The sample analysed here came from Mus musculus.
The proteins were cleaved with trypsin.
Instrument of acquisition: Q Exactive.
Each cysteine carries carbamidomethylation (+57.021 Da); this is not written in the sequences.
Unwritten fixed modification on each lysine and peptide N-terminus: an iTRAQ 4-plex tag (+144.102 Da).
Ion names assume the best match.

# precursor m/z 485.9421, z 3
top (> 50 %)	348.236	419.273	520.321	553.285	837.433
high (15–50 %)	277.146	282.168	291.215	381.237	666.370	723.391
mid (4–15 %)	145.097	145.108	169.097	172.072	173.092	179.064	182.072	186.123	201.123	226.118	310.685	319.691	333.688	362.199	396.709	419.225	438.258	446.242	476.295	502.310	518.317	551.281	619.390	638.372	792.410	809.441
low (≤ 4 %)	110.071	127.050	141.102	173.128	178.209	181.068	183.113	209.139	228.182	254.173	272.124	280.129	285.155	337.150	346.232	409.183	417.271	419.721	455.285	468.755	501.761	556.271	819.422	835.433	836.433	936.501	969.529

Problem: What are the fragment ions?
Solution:
110.071 → H immonium
145.097 → internal TA-CO
145.108 → intact tag
172.072 → internal GN
173.092 → internal TA
173.128 → internal VT-CO
183.113 → internal VT-H2O
201.123 → internal VT
254.173 → a1
272.124 → internal VGD
277.146 → b4^2
282.168 → b1
285.155 → internal LGN
291.215 → y1
333.688 → b5^2
348.236 → y2
362.199 → b6^2
381.237 → b2
419.225 → b7^2
419.273 → y3
438.258 → b3
468.755 → b8^2
502.310 → y4-H2O
520.321 → y4
553.285 → b4
619.390 → y5
638.372 → a5
666.370 → b5
723.391 → b6
809.441 → a7
819.422 → b7-H2O
837.433 → b7
936.501 → b8

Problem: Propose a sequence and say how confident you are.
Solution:
#1 HVGDLGNVTAGK, secure

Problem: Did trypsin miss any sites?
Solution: Zero.